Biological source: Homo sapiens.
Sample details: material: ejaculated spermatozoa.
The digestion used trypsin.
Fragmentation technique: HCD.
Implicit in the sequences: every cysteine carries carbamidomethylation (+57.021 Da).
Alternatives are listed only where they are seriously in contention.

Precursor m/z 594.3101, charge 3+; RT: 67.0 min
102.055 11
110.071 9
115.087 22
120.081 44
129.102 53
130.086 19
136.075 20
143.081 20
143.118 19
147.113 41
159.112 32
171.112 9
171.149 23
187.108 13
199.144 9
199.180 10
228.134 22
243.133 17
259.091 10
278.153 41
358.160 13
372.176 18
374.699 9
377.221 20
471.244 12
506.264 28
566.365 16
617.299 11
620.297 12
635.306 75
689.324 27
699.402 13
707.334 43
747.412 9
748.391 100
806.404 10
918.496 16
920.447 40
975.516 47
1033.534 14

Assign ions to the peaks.
y1: 147.113
y2: 278.153
y3: 377.221
y4: 506.264
y5: 635.306
y6: 748.391
y6(2+): 374.699
y8: 918.496
y9: 975.516
b2: 143.081
b7: 707.334
b8: 806.404
b10: 920.447
b11: 1033.534
y1-H2O: 129.102
y1-NH3: 130.086
y5-H2O: 617.299
b7-H2O: 689.324
a2: 115.087
internal-GL-CO: 143.118
internal-SV-CO: 159.112
internal-GL: 171.112
internal-SV: 187.108
internal-GGL: 228.134
internal-LQ(deam): 243.133
internal-Q(deam)E: 259.091
internal-Q(deam)EV: 358.160
internal-LQ(deam)E: 372.176
internal-LQ(deam)EV: 471.244
E immonium: 102.055
Y immonium: 136.075

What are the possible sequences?
AAEKGYSVGGLLQ(deam)EVMK
Reliability: near certain, 99%

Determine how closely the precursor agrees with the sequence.
The expected m/z is 594.3098, making the error +0.4 ppm.